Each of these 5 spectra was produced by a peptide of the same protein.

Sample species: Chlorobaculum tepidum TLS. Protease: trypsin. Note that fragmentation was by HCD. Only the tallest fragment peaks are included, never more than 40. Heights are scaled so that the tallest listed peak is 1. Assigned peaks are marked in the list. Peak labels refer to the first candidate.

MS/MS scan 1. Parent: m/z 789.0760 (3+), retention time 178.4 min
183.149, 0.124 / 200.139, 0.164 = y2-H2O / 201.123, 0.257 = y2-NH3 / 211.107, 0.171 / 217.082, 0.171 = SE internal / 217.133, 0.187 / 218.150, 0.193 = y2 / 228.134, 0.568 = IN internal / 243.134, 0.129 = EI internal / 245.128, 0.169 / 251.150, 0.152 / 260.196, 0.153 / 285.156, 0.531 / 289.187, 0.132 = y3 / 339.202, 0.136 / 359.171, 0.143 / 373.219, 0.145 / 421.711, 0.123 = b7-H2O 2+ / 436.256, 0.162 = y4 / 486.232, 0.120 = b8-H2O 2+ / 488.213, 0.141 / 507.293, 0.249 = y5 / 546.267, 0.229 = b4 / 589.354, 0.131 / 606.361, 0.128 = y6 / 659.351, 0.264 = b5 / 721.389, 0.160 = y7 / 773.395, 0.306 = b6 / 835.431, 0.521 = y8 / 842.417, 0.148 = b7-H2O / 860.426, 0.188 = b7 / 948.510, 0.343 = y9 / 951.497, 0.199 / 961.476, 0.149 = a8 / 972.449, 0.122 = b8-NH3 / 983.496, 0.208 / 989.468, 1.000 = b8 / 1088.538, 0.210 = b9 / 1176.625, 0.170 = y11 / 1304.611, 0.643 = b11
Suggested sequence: RYPEINSEVTDLLNDVAFAAK - very strong

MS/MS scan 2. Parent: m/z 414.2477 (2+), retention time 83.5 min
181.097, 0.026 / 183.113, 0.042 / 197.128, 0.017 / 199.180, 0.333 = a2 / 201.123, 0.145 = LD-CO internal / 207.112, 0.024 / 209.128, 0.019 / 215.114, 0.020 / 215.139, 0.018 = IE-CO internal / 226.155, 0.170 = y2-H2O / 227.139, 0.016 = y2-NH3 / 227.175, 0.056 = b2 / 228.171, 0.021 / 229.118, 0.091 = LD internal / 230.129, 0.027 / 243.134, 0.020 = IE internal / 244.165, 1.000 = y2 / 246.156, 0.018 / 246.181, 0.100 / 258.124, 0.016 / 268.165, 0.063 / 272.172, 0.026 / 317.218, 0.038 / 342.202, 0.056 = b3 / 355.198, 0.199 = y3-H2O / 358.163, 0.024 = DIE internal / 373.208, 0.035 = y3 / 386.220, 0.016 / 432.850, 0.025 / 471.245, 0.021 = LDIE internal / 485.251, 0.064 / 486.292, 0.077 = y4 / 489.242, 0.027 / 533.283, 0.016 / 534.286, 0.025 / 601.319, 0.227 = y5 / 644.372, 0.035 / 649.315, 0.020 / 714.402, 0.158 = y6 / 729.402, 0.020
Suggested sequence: ILDIEPK - very strong

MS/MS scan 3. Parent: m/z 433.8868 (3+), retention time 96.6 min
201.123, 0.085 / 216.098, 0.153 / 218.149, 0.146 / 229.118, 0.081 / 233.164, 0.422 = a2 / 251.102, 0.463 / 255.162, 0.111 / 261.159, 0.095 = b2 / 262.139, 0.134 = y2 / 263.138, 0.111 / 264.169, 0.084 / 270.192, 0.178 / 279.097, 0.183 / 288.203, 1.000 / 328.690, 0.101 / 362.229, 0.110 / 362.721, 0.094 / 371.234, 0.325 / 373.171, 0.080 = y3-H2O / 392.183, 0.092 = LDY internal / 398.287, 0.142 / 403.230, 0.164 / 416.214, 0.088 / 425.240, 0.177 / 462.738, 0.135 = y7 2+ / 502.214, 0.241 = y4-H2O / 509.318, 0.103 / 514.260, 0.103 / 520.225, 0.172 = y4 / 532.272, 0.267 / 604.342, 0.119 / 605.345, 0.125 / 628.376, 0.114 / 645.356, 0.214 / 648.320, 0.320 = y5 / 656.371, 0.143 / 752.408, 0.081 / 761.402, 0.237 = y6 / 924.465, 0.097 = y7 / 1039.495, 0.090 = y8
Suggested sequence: FLDYLKEEDK - very strong

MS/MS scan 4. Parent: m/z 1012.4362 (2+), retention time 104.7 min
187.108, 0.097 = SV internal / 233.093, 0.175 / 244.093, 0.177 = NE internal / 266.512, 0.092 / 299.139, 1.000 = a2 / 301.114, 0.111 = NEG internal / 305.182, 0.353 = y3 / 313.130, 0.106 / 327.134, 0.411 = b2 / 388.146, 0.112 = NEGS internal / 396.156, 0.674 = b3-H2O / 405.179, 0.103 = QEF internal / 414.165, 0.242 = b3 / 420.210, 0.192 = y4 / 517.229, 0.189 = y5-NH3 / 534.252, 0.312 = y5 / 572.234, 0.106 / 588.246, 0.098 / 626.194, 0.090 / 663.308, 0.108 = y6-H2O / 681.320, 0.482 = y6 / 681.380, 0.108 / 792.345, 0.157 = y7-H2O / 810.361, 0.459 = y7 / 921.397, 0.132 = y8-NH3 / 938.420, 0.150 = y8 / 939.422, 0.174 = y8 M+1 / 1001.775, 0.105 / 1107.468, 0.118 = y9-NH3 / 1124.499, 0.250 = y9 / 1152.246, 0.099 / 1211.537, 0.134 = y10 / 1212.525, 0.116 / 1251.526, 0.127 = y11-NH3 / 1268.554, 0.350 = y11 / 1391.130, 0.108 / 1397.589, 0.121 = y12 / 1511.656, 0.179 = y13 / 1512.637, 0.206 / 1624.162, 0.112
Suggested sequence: YYSVNEGSWQEFNDGTK - very strong

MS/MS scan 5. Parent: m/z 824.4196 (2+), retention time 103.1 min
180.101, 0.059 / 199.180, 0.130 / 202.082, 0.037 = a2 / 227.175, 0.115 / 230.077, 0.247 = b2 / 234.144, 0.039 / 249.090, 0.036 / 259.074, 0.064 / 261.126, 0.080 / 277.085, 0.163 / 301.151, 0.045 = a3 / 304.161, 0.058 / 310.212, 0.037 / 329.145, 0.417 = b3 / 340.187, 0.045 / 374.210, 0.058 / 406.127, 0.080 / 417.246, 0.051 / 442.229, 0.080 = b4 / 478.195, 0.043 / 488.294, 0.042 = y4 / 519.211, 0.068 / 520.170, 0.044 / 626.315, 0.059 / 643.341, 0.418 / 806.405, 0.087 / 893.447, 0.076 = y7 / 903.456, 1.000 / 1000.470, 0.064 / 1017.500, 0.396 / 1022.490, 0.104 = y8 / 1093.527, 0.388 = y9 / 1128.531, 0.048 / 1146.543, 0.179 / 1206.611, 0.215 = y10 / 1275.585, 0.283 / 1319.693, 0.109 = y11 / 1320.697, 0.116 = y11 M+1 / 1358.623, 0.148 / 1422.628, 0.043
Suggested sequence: NDVLIAEEFEQGKR - very strong
Apparently also in the isolation window: ILM[+15.9949]EENPYPELER, charge 2, m/z 824.90; its peaks: 227.175 -> b2, 304.161 -> y2, 374.210 -> b3, 417.246 -> y3, 643.341 -> y5, 806.405 -> y6, 903.456 -> y7, 1017.500 -> y8, 1146.543 -> y9, 1275.585 -> y10, 1422.628 -> y11

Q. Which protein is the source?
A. Fructose-1,6-bisphosphatase class 1 (fbp, Q8KFG8).

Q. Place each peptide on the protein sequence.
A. RYPEINSEVTDLLNDVAFAAK (17-37), YYSVNEGSWQEFNDGTK (205-221), FLDYLKEEDK (223-232), ILDIEPK (300-306), NDVLIAEEFEQGKR (320-333).

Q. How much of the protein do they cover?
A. The sequence coverage is 69 of 333 residues, equal to 21%.